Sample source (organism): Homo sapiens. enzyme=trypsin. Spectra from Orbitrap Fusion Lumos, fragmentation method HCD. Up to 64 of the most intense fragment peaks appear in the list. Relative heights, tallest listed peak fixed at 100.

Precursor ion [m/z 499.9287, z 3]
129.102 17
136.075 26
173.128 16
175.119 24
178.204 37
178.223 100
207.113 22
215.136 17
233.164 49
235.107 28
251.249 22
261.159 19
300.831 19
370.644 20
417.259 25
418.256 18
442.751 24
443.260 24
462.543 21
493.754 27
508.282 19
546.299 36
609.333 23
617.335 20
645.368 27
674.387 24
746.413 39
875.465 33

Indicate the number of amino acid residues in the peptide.
A total of 11 residues.

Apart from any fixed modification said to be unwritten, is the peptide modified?
Yes. Reportable: a diglycine remnant of ubiquitin on K10.

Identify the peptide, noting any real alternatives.
FIAYQETVEK[+114.0429]R 99%

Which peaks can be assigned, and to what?
imm. Y: 136.075
y(1): 175.119
a(2): 233.164
b(2): 261.159
y(2): 417.259
y(7)-NH3++: 493.754
y(3): 546.299
y(4): 645.368
y(5): 746.413
y(6): 875.465

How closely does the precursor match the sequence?
Compared with the calculated m/z (499.9281), the error amounts to +1.3 ppm.